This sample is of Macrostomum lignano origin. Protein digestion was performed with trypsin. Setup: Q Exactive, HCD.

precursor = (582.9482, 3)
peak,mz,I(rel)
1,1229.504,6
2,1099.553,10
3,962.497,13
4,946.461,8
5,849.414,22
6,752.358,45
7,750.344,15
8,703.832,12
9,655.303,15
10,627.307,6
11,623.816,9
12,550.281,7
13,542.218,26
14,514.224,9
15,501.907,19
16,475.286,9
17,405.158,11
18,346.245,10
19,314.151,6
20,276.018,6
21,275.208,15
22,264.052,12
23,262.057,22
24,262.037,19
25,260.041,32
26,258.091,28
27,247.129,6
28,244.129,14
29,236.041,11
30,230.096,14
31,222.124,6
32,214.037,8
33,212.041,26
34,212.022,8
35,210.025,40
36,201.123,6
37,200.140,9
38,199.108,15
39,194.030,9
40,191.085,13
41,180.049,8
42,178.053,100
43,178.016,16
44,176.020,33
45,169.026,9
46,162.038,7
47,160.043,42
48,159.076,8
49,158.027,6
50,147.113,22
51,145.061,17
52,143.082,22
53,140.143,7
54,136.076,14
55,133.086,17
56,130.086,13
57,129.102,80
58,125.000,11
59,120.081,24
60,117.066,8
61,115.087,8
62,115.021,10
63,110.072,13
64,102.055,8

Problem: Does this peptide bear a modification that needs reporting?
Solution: Yes, the following: carbamidomethylation on C5 and carbamidomethylation on C10.

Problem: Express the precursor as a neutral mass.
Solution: Multiplying (m/z − 1.00728) by 3 gives a neutral mass of 1745.823 Da.

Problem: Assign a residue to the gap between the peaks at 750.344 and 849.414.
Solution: A residue mass of 99.068, that of valine (V), matches the observed gap of 99.070.

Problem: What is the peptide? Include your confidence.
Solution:
#1 SGVPC[Carbamidomethyl]FHIVC[Carbamidomethyl]DEAKK (0.99)

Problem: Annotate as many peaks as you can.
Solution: immonium E (102.055), immonium H (110.072), a2 (117.066), immonium F (120.081), y1-H2O (129.102), y1-NH3 (130.086), b2 (145.061), y1 (147.113), b3 (244.129), y2 (275.208), y3 (346.245), internal PC[Carbamidomethyl]F (405.158), y4 (475.286), y12³⁺ (501.907), internal PC[Carbamidomethyl]FH (542.218), y9²⁺ (550.281), y10²⁺ (623.816), internal PC[Carbamidomethyl]FHI (655.303), y11²⁺ (703.832), y6 (750.344), y12²⁺ (752.358), y7 (849.414), y8 (962.497), y9 (1099.553)